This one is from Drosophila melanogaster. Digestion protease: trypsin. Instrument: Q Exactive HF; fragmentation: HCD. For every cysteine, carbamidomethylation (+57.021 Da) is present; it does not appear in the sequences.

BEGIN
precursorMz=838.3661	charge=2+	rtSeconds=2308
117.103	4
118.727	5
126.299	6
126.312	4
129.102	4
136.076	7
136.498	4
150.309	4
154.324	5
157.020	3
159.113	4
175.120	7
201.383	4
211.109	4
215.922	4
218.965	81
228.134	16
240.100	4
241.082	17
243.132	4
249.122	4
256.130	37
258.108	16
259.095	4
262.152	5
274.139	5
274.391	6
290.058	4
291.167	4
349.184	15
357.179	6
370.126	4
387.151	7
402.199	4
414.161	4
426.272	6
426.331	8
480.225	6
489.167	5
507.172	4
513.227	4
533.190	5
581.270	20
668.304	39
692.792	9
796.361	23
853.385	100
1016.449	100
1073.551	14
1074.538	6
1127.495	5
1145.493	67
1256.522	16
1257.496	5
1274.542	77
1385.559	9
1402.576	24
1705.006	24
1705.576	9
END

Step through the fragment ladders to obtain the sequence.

For precursor m/z 838.3661 and charge 2+: neutral mass 1674.718 Da.

y series, read from the C-terminus, beginning at water plus a proton (19.018):
y1 175.120: +156.102 = R
y2 262.152: +87.032 = S
y3 349.184: +87.032 = S
y4 480.225: +131.041 = M
y5 581.270: +101.045 = T
y6 668.304: +87.034 = S
y7 796.361: +128.057 = Q
y8 853.385: +57.024 = G
y9 1016.449: +163.064 = Y
y10 1145.493: +129.044 = E
y11 1274.542: +129.049 = E
From the final y ion to the full peptide (MH+): 401.18 = an open gap

b ladder, read from the N-terminal end, beginning with a proton (1.007):
b ion 274.139: +273.132 = a gap that may be C(+57.02) + L/I (this step gives no order)
b ion 402.199: +128.060 = Q

From these steps alone: <273.132>QEEYGQSTMSSR.

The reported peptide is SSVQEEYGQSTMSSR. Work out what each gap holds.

- SSV: calculated 273.132, observed 273.132
Calculated mass 1674.716 Da; observed 1674.718 Da.

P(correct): 99%
Peak assignments: 175.120 -> y1 | 262.152 -> y2 | 349.184 -> y3 | 480.225 -> y4 | 581.270 -> y5 | 668.304 -> y6 | 796.361 -> y7 | 853.385 -> y8 | 1016.449 -> y9 | 1145.493 -> y10 | 1274.542 -> y11 | 274.139 -> b3 | 402.199 -> b4 | 1256.522 -> y11-H2O | 1257.496 -> y11-NH3 | 1385.559 -> y12-NH3 | 692.792 -> y12-H2O(2+) | 256.130 -> b3-H2O | 513.227 -> b5-H2O | 228.134 -> internal-VQ | 240.100 -> internal-QE-H2O | 241.082 -> internal-EE-H2O | 258.108 -> internal-QE | 259.095 -> internal-EE | 357.179 -> internal-VQE | 387.151 -> internal-QEE | 136.076 -> Imm-Y